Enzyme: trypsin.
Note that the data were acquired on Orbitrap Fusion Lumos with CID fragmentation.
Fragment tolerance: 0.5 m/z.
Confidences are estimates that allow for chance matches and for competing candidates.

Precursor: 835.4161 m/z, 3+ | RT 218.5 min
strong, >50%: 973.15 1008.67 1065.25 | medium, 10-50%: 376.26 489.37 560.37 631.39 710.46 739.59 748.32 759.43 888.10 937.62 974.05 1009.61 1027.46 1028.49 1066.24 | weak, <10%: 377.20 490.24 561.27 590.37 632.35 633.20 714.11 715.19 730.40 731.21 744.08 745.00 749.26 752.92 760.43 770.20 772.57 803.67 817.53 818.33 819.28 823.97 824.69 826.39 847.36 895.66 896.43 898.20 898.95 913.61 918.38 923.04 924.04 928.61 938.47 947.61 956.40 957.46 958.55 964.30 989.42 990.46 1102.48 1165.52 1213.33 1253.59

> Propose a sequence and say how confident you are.
(+229.16)-FYDDWAPEYDQDVAALK(+229.16) (confidence 0.99)

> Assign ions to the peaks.
y1+ +K(+229.16) (376.26); y2+ +L (489.37); y3+ +A (560.37); y4+ +A (631.39); y11++ (739.59); b5+ (956.40); b6+ +A (1027.46); b8+ +PE (1253.59); b12++ (888.10); b13++ +V (937.62); b14++ +A (973.15); b15++ +A (1008.67); b16++ +L (1065.25); y2+ iso1 (490.24); y3+ iso1 (561.27); y4+ iso1 (632.35); b5+ iso1 (957.46); b6+ iso1 (1028.49)